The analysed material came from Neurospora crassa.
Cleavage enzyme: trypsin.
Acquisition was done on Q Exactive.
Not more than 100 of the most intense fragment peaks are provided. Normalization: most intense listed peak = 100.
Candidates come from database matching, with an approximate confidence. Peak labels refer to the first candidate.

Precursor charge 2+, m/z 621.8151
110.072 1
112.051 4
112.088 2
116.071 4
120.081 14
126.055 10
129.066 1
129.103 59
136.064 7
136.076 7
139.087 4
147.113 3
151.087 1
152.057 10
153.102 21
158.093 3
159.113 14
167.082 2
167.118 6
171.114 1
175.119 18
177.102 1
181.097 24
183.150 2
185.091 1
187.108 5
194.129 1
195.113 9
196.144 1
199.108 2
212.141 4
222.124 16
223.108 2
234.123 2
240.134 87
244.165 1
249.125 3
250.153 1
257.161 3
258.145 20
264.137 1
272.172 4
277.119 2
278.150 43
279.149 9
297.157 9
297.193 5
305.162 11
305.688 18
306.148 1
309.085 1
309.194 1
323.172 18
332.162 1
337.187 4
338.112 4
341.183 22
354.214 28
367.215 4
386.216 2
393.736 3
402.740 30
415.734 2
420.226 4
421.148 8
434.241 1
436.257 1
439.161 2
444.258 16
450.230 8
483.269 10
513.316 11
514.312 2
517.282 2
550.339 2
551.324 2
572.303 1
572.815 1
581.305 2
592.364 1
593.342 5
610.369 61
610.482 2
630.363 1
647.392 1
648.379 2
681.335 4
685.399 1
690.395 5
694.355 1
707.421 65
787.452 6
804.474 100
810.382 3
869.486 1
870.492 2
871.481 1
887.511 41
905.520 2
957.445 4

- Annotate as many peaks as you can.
  y_1 175.12, y_5 513.32, y_5^2 257.16, y_6 610.37, y_6^2 305.69, y_7 707.42, y_7^2 354.21, y_8 804.47, y_8^2 402.74, b_2 258.15, b_3 439.16, y_1-NH3 158.09, y_6-NH3 593.34, y_7-NH3 690.40, y_8-NH3 787.45, y_9-H3PO4 887.51, y_9-H3PO4^2 444.26, b_2-H2O 240.13, b_3-H3PO4 341.18, b_3-H2O 421.15, int PP-CO 167.12, int AV 171.11, int PP 195.11, int PPAA 337.19, int PPPAA 434.24, int PPAAV 436.26, imm R-NH3 112.09

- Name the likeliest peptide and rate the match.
  EKT[+79.9663]PPPPAAVR, probability 99%

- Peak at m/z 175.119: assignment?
  At m/z 175.119 the ion is y_1, which denotes the last residue (R), charge 1+.

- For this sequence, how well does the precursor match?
  The theoretical m/z is 621.8157, which gives an error of -1.0 ppm.

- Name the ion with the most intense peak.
  What appears at m/z 804.474 is y_8, namely the last 8 residues (PPPPAAVR), charge 1+.

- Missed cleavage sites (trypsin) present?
  1 altogether: after K2.